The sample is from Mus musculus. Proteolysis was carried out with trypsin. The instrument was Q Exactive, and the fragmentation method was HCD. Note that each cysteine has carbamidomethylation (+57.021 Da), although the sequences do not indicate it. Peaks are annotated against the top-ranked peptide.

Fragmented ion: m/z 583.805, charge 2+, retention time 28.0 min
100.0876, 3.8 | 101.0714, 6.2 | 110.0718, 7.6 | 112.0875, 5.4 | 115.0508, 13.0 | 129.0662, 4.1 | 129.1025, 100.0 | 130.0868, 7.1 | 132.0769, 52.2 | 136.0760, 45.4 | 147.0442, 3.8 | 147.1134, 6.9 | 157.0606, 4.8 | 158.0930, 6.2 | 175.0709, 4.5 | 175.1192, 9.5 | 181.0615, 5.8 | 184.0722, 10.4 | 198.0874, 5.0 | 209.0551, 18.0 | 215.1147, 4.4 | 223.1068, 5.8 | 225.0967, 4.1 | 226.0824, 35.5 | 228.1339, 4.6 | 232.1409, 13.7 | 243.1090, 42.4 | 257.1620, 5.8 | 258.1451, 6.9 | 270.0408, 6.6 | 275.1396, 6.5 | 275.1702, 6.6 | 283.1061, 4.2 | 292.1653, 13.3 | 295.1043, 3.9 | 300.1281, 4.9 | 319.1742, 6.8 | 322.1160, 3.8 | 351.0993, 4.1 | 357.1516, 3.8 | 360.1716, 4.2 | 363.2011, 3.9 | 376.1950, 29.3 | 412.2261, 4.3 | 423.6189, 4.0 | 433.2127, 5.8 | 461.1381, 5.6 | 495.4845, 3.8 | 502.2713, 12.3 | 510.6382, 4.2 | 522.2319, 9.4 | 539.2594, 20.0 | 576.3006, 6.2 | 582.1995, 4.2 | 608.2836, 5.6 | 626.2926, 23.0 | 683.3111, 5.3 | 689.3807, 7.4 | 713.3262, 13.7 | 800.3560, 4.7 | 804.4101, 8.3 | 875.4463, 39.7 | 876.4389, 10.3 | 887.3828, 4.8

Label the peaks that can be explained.
147.11 is y1 +K, 275.17 is y2 +Q, 576.30 is y5 +ATE, 689.38 is y6 +L, 804.41 is y7 +D, 875.45 is y8 +A, 502.27 is y9^2+ +K, 292.17 is b2 +YK, 363.20 is b3 +A, 129.10 is y1-H2O, 130.09 is y1-NH3, 257.16 is y2-H2O, 258.15 is y2-NH3, 275.14 is b2-NH3, 101.07 is imm(Q), 136.08 is imm(Y)

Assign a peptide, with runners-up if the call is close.
1. YKADLATEQK (prob. 0.99)

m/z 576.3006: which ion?
The ion observed at m/z 576.3006 is y5. It represents the last 5 residues (ATEQK), charge 1+.